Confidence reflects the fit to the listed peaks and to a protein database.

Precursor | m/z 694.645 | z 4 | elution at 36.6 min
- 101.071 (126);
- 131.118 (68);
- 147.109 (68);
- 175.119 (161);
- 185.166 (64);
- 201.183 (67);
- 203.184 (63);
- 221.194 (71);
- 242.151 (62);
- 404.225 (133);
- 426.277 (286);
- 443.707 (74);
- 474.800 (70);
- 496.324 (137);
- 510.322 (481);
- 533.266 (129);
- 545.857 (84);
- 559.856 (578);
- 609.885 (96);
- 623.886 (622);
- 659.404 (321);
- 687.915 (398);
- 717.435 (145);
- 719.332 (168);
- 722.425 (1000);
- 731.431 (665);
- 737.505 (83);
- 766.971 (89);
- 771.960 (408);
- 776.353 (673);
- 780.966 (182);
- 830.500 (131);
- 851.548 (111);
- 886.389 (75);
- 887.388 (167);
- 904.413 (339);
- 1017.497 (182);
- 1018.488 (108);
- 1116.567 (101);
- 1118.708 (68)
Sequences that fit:
- (+304.21)-K(+304.21)NPAVQAGSVVVLQGGEETQR (99%)
Modifications: an iTRAQ 8-plex tag on the N-terminus and an iTRAQ 8-plex tag on K1
Theoretical neutral mass: 2774.5500 Da
Cleavages seen: 18 of 20
From protein: Xaa-Pro dipeptidase (PEPD, A0A452ES46)
Residues: 36-56
Protein's organism: Capra hircus
Observed mass: 2774.551 Da
Order not shown by the fragments: G16-E17, T19-Q20
What each peak is: 175.12 y(1), 404.23 y(3), 533.27 y(4), 719.33 y(6), 776.35 y(7), 904.41 y(8), 1017.50 y(9), 1116.57 y(10), 737.51 b(1), 851.55 b(2), 426.28 b(2) 2+, 474.80 b(3) 2+, 510.32 b(4) 2+, 1118.71 b(5), 559.86 b(5) 2+, 623.89 b(6) 2+, 659.40 b(7) 2+, 687.92 b(8) 2+, 731.43 b(9) 2+, 780.97 b(10) 2+, 830.50 b(11) 2+, 886.39 y(8)-H2O, 887.39 y(8)-NH3, 443.71 y(8)-H2O 2+, 722.43 b(9)-H2O 2+, 771.96 b(10)-H2O 2+, 101.07 Imm-Q

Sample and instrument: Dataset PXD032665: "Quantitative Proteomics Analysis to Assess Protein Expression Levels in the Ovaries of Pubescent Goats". The sample originates from Capra hircus. Sample details: strain: Anhui white goat; material: ovary; itraq mix: prepubertal and pubertal ovaries. Proteolysis was carried out with trypsin. The instrument used was Q Exactive HF.